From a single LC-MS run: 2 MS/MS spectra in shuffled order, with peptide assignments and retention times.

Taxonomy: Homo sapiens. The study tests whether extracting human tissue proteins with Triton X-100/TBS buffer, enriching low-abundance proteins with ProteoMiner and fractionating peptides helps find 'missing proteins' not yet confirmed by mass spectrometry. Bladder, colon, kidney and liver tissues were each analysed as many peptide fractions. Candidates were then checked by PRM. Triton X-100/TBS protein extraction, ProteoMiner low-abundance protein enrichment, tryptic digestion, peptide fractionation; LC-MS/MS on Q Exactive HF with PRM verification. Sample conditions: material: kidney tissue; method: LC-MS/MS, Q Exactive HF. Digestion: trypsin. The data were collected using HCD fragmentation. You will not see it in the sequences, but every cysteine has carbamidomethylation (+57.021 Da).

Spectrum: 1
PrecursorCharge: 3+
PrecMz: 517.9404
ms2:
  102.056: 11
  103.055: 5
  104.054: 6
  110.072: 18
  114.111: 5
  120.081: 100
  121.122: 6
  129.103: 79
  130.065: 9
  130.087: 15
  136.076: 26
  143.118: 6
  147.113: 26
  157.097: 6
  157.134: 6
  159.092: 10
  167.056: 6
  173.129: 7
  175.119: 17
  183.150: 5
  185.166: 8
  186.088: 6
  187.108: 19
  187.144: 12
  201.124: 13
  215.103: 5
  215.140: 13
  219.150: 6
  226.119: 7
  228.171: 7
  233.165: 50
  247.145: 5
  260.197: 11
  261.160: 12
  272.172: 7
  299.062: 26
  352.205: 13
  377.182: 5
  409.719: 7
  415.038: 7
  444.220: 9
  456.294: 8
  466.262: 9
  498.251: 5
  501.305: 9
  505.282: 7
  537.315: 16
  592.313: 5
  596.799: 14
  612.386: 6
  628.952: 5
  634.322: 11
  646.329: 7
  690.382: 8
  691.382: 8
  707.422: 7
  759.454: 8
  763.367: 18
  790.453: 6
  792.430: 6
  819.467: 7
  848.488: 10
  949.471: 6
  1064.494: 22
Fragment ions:
147.113 → y1
260.197 → y2
505.282 → y4
634.322 → y5
763.367 → y6
949.471 → y8
1064.494 → y9
596.799 → y10²⁺
646.329 → y11²⁺
261.160 → b2
690.382 → b6
129.103 → y1-H2O
130.087 → y1-NH3
233.165 → a2
102.056 → imm. E
104.054 → imm. M
120.081 → imm. F
Plausible peptides: {"FIVKDSVEENMLK": "99%"}
RT: 55.3 min

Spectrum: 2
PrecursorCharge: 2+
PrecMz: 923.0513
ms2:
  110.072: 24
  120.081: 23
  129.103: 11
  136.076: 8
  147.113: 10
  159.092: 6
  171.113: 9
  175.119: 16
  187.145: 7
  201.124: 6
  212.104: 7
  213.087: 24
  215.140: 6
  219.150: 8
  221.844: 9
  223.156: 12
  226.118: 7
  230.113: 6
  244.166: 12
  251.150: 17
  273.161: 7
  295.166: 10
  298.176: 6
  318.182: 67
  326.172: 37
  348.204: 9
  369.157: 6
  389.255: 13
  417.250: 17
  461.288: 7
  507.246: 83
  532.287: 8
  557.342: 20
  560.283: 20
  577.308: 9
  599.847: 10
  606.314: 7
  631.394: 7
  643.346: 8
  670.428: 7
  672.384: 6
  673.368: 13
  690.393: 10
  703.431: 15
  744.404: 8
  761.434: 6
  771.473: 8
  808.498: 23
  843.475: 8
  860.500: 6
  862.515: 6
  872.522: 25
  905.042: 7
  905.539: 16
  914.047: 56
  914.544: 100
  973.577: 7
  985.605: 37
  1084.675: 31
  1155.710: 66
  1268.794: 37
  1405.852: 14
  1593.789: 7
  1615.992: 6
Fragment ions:
175.119 → y1
557.342 → y5
670.428 → y6
771.473 → y7
872.522 → y8
985.605 → y9
1084.675 → y10
1155.710 → y11
1268.794 → y12
1405.852 → y13
703.431 → y13²⁺
1615.992 → y15
808.498 → y15²⁺
230.113 → b2
577.308 → b5
690.393 → b6
761.434 → b7
860.500 → b8
973.577 → b9
212.104 → b2-H2O
213.087 → b2-NH3
560.283 → b5-NH3
672.384 → b6-H2O
673.368 → b6-NH3
744.404 → b7-NH3
843.475 → b8-NH3
914.047 → prec-H2O²⁺
914.544 → prec-NH3²⁺
171.113 → int. AV
187.145 → int. IT-CO
215.140 → int. IT
223.156 → int. LH-CO
251.150 → int. LH
298.176 → int. LPS
348.204 → int. PLH
461.288 → int. PLHL
631.394 → int. PLHLAV
110.072 → imm. H
Plausible peptides: {"QTPLHLAVITTLPSVVR": "99%"}
RT: 80.6 min